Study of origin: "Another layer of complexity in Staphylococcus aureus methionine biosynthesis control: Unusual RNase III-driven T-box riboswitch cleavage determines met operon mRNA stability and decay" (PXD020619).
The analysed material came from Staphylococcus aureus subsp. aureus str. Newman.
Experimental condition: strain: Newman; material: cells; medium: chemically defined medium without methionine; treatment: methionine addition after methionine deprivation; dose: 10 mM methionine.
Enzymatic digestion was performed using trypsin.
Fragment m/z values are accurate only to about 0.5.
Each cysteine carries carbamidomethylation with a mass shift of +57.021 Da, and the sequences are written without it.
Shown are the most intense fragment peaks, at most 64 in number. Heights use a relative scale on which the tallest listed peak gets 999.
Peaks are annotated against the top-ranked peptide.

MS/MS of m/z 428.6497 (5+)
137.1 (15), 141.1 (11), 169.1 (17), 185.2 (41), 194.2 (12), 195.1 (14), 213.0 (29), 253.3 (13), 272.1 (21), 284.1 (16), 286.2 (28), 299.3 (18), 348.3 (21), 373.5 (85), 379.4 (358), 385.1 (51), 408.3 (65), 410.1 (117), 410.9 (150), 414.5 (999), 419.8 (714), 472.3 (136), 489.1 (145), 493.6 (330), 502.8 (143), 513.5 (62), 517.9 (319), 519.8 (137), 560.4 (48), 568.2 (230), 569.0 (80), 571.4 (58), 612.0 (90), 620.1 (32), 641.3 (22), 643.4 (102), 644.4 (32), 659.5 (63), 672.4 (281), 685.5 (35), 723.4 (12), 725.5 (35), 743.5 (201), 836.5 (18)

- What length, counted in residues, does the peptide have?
  The peptide has 20 residues.

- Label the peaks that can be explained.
  y3 +GK[Label:13C(6)15N(2)]K[Label:13C(6)15N(2)] 348.3
y6 +PTL 659.5
y9(2+) +WGK[Label:13C(6)15N(2)] 519.8
y10(2+) +P 568.2
y10(3+) 379.4
y11(2+) +S 612.0
y11(3+) 408.3
y14(3+) +SPM 513.5
y17(3+) +GR[Label:13C(6)15N(4)]P 620.1
b2 +AP 169.1
b10(2+) 502.8
y6-H2O 641.3
b7-NH3 672.4

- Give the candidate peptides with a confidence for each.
  APIGR[Label:13C(6)15N(4)]PSPMSPWGK[Label:13C(6)15N(2)]PTLGK[Label:13C(6)15N(2)]K[Label:13C(6)15N(2)] (99%)

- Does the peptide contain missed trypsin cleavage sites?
  No missed sites.

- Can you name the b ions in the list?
  b2 and b10.